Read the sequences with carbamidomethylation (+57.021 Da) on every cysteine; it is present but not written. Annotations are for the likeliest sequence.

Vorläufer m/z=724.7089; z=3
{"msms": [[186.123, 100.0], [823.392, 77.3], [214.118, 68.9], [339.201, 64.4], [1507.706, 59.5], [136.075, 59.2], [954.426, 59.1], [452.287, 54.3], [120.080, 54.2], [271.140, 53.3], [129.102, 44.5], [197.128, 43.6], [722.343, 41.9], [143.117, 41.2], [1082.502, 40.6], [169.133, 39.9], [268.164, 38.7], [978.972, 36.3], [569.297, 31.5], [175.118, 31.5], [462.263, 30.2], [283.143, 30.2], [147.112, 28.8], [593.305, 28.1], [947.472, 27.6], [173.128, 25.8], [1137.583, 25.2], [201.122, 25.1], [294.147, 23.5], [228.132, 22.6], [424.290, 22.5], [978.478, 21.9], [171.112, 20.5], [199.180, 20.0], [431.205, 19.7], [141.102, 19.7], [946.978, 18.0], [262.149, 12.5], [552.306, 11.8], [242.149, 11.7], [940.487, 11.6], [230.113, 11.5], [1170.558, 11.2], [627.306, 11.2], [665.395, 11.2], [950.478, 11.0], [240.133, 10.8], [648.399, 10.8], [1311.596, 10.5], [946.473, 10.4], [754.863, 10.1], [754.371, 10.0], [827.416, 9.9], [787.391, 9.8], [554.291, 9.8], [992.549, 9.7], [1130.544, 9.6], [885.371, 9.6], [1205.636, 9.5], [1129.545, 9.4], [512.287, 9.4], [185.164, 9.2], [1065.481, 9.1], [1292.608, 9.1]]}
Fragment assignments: 175.12 is y1 | 262.15 is y2 | 462.26 is y4 | 593.31 is y5 | 722.34 is y6 | 823.39 is y7 | 954.43 is y8 | 1082.50 is y9 | 1311.60 is y11 | 1507.71 is y13 | 754.37 is y13 2+ | 214.12 is b2 | 552.31 is b6 | 665.40 is b7 | 1065.48 is y9-NH3 | 294.15 is b3-NH3 | 186.12 is a2 | 242.15 is int(VAA) | 268.16 is int(PVA) | 339.20 is int(PVAA) | 452.29 is int(PVAAL) | 554.29 is int(PVTQQ)
Peptide matches:
1) NVPVAALPVTQQMTEMSISR | 99%
Mods: none
Elemental formula: C92H158N26O30S2
Theoretical neutral mass: 2171.1079 Da
Mass error: -1.4 ppm
Matched intensity: 47%
Cleavages seen: 12 of 19
Organism: Homo sapiens
Stretches of unproven order: N1-V2, P3-A6, P8-V9, T10-Q11, S17-I18

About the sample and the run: Organism(s): Homo sapiens. Conditions of this sample: run type: fraction series; strain: HEK293; material: cells; dose: 1 mg peptide; fraction: 03. The proteins underwent trypsin digestion. How were the ions fragmented? By HCD.